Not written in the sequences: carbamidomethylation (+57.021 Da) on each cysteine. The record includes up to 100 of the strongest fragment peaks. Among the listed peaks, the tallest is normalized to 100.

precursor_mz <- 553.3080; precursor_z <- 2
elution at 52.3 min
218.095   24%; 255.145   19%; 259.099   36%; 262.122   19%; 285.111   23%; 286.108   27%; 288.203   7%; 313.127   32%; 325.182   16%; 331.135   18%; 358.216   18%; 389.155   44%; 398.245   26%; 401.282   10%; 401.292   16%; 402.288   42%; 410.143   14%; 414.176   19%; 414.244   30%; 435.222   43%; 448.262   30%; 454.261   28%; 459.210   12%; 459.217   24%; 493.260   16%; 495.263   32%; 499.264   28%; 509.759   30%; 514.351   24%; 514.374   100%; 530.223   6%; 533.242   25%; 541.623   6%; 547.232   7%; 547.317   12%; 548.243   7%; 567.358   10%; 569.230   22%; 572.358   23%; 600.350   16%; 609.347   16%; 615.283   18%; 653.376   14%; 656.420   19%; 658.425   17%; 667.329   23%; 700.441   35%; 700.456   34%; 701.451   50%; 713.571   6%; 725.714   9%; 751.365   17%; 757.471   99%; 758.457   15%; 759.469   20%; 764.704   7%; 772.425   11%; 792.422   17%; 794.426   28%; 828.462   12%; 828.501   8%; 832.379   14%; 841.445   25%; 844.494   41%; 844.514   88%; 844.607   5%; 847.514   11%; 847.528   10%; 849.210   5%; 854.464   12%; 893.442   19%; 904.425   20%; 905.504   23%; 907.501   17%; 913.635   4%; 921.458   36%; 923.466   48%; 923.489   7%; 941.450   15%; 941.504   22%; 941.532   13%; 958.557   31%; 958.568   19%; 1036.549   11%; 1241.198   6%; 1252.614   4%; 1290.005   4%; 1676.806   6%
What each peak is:
| m/z | ion |
|---|---|
| 262.122 | b2 |
| 288.203 | y2 |
| 331.135 | b3-H2O |
| 401.282 | y3 |
| 414.244 | y7-NH3++ |
| 514.374 | y4 |
| 700.456 | y5 |
| 757.471 | y6 |
| 844.494 | y7 |
| 941.532 | y8-NH3 |
| 958.557 | y8 |
Leading candidate: FNSGWILIR - almost certain
PTMs: none
Precursor error: -5.9 ppm
Explained intensity: 21%
Cleavages seen: 7 of 8
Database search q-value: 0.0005
Stretches of unproven order: I8-R9

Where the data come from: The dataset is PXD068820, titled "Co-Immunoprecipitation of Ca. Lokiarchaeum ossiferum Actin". Origin (species): Candidatus Lokiarchaeum ossiferum. Mild formaldehyde crosslinking, detergent lysis, anti-Lokiactin or IgG magnetic-bead IP; on-bead LysC/trypsin digestion, C18 StageTips; nanoLC (Aurora C18, 60 min gradient) on timsTOF HT in DDA-PASEF mode; FragPipe label-free quantification. Proteins were subjected to digestion with trypsin. MS instrument: timsTOF HT.